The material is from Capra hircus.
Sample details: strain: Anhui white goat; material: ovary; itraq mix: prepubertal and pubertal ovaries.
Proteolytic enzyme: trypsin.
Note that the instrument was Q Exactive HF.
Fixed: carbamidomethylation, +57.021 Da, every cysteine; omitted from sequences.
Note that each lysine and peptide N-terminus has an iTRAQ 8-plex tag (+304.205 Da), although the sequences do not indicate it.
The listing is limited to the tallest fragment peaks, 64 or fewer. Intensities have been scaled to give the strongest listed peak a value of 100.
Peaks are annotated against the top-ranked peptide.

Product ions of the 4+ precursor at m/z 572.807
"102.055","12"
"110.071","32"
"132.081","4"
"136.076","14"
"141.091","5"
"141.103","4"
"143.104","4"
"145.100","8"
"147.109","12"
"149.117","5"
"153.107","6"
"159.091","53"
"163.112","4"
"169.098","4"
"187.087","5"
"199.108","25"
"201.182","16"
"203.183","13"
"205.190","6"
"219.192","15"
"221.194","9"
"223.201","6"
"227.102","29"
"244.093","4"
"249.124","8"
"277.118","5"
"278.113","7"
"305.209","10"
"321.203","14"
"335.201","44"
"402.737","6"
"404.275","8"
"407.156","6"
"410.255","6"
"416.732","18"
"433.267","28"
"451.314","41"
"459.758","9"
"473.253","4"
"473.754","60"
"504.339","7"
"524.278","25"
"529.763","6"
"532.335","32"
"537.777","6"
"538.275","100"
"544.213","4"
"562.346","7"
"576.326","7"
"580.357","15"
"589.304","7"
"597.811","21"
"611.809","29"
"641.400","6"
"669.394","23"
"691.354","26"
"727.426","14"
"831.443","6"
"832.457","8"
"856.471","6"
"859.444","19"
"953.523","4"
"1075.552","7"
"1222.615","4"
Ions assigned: 451.314 y1 | 580.357 y2 | 727.426 y3 | 856.471 y4 | 953.523 y5 | 433.267 b1 | 532.335 b2 | 669.394 b3 | 335.201 b3++ | 832.457 b4 | 416.732 b4++ | 473.754 b5++ | 1075.552 b6 | 538.275 b6++ | 1222.615 b7 | 611.809 b7++ | 562.346 y2-H2O | 529.763 b6-NH3++ | 504.339 a2 | 641.400 a3 | 199.108 internal PE-CO | 227.102 internal PE | 244.093 internal NE | 249.124 internal EF-CO | 277.118 internal EF | 278.113 internal YN | 407.156 internal YNE | 544.213 internal HYNE | 102.055 imm(E) | 110.071 imm(H) | 136.076 imm(Y) | 305.209 cleaved tag
Matches:
1) QVHYNEFIPEFEK, 99%
Modified residues: only the fixed ones
Molecular formula: C93[13C]14H158N24[15N]2O29
Backbone bonds with an ion: 12 of 12
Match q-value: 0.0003
Order taken from the database: none